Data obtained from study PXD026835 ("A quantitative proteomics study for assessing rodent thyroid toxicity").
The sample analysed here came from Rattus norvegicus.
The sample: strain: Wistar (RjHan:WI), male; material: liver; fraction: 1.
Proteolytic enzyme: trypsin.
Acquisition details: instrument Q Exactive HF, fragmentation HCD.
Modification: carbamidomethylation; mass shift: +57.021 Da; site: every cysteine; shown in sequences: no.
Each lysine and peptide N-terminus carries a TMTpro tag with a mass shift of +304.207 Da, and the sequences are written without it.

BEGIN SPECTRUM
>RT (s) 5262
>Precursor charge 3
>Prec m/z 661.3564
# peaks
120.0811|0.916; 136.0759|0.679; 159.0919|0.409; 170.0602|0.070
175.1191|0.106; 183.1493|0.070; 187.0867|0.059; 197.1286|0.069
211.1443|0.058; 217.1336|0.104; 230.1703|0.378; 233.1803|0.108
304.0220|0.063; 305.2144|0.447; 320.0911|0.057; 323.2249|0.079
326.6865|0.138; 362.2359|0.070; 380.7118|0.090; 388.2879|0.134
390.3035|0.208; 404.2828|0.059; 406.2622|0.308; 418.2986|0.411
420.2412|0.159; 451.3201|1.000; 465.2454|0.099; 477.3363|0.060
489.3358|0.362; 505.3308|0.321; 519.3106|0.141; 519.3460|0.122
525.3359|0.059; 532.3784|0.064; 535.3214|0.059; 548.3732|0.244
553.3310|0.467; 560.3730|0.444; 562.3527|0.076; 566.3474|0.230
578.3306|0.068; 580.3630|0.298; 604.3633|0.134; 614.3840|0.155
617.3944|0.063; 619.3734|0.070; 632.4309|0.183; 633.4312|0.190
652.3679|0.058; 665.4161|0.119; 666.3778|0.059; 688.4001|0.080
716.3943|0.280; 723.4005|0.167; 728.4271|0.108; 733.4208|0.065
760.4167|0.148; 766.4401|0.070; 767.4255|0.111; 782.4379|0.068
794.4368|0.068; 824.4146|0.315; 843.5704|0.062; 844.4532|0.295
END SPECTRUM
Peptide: TFYQIGDSWEK - 0.90; alternatively TVM(ox)GDFAQFVDK - 0.05
The fragments do not clearly separate these candidates.
Elemental formula: C80[13C]14H138N16[15N]4O26; Error: +1.6 ppm; Explained intensity: 45%; Backbone bonds with an ion: 7 of 10; Neutral mass: 1981.047 Da; Order not fixed by the main ion series: I5-S8
Labelled peaks (top candidate):
451.3201  y1
120.0811  imm F
136.0759  imm Y
553.3310  b2
305.2144  tag ion
159.0919  imm W
406.2622  b1
580.3630  y2
844.4532  b4
716.3943  b3
688.4001  a3
562.3527  y2-18
766.4401  y3
535.3214  b2-18
525.3359  a2